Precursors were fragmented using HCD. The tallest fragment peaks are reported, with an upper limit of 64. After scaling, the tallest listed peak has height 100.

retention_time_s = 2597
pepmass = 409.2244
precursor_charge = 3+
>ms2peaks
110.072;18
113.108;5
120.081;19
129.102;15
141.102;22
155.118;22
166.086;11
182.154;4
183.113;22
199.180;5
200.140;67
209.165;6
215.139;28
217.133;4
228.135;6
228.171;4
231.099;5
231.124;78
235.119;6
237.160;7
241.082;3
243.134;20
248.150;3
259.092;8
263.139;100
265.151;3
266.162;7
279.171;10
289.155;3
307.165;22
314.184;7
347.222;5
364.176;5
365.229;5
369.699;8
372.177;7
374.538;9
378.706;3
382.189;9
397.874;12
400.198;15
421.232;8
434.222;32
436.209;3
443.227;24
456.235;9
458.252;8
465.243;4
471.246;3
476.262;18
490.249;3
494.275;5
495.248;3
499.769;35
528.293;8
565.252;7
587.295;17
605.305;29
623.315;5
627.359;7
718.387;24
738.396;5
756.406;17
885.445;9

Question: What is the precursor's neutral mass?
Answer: It comes to 1224.651 Da, via (m/z − 1.00728) × 3.

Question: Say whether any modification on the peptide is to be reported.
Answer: No.

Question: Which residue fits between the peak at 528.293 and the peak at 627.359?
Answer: The peaks are 99.066 apart, matching valine (V) with residue mass 99.068.

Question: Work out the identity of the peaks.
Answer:
110.072: Imm-H
120.081: Imm-F
166.086: y1
200.140: a2
215.139: internal LE-CO
228.135: b2
228.171: internal VK
231.099: internal EE-CO
235.119: internal HP
241.082: internal EE-H2O
243.134: internal LE
259.092: internal EE
263.139: y2
266.162: internal KH
314.184: y5^2
365.229: internal VKH
369.699: y6-H2O^2
372.177: internal LEE
378.706: y6^2
382.189: y3-H2O
400.198: y3
434.222: y7-H2O^2
443.227: y7^2
471.246: internal LEEV
494.275: internal EVKH
499.769: y8^2
528.293: y4
627.359: y5
738.396: y6-H2O
756.406: y6
885.445: y7

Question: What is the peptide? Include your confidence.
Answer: NILEEVKHPF (confidence 0.99)

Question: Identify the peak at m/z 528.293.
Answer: The m/z 528.293 peak is y4, meaning the last 4 residues (KHPF), charge 1+.

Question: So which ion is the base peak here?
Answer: The peak at m/z 263.139 is the ion y2, which here means the last 2 residues (PF), charge 1+.

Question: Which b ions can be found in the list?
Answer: b2.

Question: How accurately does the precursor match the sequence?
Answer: m/z (calc) = 409.2240; error = +0.9 ppm.